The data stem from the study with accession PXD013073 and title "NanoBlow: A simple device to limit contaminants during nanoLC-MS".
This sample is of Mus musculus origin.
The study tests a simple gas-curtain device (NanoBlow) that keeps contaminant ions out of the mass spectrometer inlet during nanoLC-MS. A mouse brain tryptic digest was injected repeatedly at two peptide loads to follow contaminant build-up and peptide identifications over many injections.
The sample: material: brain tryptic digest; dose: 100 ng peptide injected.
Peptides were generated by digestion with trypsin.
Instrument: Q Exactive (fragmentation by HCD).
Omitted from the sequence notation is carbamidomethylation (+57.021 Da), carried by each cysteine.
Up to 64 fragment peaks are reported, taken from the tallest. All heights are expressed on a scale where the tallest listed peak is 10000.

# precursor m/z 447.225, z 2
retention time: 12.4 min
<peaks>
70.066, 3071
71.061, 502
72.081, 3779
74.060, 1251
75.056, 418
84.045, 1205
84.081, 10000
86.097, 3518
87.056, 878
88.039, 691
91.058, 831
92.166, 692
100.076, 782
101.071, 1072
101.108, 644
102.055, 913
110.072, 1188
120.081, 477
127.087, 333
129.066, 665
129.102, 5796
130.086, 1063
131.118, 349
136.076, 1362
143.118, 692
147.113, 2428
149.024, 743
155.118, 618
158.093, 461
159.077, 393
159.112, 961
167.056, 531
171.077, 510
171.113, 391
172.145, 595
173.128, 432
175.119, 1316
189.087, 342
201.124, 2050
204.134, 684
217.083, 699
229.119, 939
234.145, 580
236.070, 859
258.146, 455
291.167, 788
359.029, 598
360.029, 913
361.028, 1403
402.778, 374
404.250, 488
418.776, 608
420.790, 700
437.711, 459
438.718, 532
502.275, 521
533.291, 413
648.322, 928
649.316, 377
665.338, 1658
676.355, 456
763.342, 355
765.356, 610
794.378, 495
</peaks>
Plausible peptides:
#1 VEYAQQR	0.80
#2 something else	0.20
Neutral mass: 892.435 Da
Fragment annotation: 72.081 imm(V) | 84.045 imm(E-H2O) | 101.071 imm(Q) | 102.055 imm(E) | 136.076 imm(Y) | 158.093 y1-NH3+ | 175.119 y1+ | 201.124 a2+ | 229.119 b2+ | 438.718 parent-NH3++ | 502.275 y4+ | 665.338 y5+ | 794.378 y6+